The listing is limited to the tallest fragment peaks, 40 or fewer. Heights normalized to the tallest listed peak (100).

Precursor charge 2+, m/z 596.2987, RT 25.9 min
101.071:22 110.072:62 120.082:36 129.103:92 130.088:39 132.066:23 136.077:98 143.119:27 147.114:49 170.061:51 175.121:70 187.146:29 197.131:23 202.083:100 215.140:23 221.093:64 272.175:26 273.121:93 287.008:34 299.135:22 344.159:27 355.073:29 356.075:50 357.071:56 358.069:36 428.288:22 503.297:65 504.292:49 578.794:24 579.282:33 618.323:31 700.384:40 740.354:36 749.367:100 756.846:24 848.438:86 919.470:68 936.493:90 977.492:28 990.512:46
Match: SNAAVMDLQSR
Posterior probability: 99%
Modifications: none
Monoisotopic mass: 1190.5714 Da
Explained intensity: 37%
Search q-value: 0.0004
Specificity: one end was not made by the enzyme
Fragment assignments: y1+ (175.12); y4+ (503.30); y5+ (618.32); y6+ (749.37); y7+ (848.44); y8+ (919.47); y9+ (990.51); b2+ (202.08); b3+ (273.12); b4+ (344.16); immonium Q (101.07)

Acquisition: Sample origin: Saccharomyces cerevisiae. Conditions of this sample: material: mitochondria; genotype: fmp40 deletion; method: Orbitrap Exploris 480, DDA positive mode. Digestion: trypsin. The technique used to fragment the peptides was HCD.